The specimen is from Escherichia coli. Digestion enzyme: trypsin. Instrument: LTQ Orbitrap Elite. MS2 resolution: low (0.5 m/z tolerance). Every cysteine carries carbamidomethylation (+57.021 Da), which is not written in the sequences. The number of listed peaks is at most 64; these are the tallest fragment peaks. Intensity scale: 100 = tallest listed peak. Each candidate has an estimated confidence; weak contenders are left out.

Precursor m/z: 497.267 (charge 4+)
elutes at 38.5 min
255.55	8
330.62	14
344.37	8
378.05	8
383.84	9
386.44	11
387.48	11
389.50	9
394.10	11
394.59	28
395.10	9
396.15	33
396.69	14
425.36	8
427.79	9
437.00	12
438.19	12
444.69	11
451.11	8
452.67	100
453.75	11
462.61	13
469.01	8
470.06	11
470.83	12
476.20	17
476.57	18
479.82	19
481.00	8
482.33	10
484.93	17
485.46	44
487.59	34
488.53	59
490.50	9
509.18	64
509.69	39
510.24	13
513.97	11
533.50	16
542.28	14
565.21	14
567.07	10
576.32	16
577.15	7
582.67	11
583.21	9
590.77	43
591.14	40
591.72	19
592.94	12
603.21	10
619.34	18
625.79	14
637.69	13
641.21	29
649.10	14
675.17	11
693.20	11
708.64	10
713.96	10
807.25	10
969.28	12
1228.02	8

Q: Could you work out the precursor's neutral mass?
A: Neutral mass = 4 × (m/z − 1.00728) = 1985.039 Da.

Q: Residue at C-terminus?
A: Arginine, written R.

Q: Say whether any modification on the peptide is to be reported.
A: The answer is no.

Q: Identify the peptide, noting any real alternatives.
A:
1) IKNGEYTYIINTTSGRR, probability 99%

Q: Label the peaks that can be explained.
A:
y5	576.32
y8^2	452.67
y9^2	509.18
y10^2	590.77
y11^2	641.21
b5	542.28
b8	969.28
b8^2	485.46
y7^2 or b4-NH3	396.15
y5 13C	577.15

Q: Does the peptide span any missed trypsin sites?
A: missed=2; after K2 and R16.

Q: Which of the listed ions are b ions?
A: b5 and b8.